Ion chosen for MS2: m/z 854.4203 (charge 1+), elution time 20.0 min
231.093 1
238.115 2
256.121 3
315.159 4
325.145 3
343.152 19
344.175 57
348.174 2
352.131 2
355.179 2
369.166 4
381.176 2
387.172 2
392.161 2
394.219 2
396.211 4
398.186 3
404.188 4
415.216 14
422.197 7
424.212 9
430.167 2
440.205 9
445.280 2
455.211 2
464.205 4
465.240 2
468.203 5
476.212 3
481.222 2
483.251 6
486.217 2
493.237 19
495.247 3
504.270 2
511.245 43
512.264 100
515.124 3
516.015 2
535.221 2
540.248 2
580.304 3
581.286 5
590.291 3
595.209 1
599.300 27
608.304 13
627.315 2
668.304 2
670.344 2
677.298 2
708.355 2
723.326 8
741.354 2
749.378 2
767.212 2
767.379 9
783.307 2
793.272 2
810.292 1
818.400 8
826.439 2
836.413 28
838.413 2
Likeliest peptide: SPASPAPDL
Est. probability: 99%
Chemical formula: C37H59N9O14
Mass error: -6.0 ppm
Intensity explained: 80%
Bond coverage: 8 of 8
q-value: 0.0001
Source protein: Midnolin (MIDN, Q504T8)
Organism: Homo sapiens
Neutral mass: 853.413 Da
Order taken from the database: none
Fragment assignments: {"y3": 344.175, "y4": 415.216, "y5": 512.264, "y6": 599.300, "y7": 670.344, "y8": 767.379, "b3": 256.121, "b4": 343.152, "b5": 440.205, "b6": 511.245, "b7": 608.304, "b8": 723.326, "y6-H2O": 581.286, "y8-H2O": 749.378, "b4-H2O": 325.145, "b5-H2O": 422.197, "b6-H2O": 493.237, "b7-H2O": 590.291, "a4": 315.159, "a6": 483.251, "a7": 580.304, "p-H2O": 836.413, "internal PAPD": 381.176, "internal PASPA": 424.212}

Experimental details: Organism of origin: Homo sapiens. Conditions of this sample: material: pleural effusion cells; clinical group: epithelioid malignant pleural mesothelioma; extract: HLA class I peptides (W6/32 immunoprecipitation). The workflow contained no protease digestion step. Spectrometer: Bruker Daltonics timsTOF series.